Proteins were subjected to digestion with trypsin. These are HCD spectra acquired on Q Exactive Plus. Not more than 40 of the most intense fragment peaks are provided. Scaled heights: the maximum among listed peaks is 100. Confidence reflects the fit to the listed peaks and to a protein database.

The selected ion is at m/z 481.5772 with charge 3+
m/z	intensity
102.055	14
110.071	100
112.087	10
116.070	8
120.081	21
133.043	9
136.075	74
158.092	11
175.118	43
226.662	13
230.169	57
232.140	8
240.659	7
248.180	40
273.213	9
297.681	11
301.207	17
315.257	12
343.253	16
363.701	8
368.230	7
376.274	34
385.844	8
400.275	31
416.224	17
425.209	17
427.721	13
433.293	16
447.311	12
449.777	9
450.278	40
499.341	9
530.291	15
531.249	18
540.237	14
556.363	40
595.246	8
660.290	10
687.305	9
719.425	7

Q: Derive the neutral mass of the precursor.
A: By the relation M = (m/z − 1.00728) × 3, M is 1441.710 Da.

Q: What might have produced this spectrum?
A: [TMT6plex]-AVVGYEDGTM[Oxidation]R, probability 99%

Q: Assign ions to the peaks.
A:
136.075 → imm Y
230.169 → whole tag
175.118 → y1+
556.363 → b4+
400.275 → b2+
531.249 → y5-CH4SO+
301.207 → b1+
416.224 → y4-CH4SO+
102.055 → imm E
158.092 → y1-NH3+
112.087 → imm R-NH3
660.290 → y6-CH4SO+
499.341 → b3+
273.213 → a1+
595.246 → y5+
719.425 → b5+

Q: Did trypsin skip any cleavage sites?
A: It has none.